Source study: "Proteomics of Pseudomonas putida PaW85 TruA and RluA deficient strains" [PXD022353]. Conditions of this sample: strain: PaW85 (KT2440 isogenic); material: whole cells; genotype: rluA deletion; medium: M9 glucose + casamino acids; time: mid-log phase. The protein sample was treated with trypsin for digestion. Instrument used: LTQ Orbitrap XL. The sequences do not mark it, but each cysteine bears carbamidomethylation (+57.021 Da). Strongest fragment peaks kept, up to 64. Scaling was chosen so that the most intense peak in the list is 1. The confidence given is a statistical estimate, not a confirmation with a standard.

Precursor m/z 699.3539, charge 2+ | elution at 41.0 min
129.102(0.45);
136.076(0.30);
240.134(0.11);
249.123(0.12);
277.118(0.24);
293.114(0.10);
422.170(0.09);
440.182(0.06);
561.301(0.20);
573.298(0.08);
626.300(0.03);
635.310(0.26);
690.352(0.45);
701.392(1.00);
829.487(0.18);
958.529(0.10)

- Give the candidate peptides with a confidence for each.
  EFYEKPTAERK, 99%

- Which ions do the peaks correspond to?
  701.392 (y6); 829.487 (y7); 958.529 (y8); 561.301 (y9²⁺); 277.118 (b2); 440.182 (b3); 626.300 (b10²⁺); 129.102 (y1-H2O); 422.170 (b3-H2O); 249.123 (a2); 690.352 (prec-H2O²⁺); 293.114 (int YE); 136.076 (imm Y)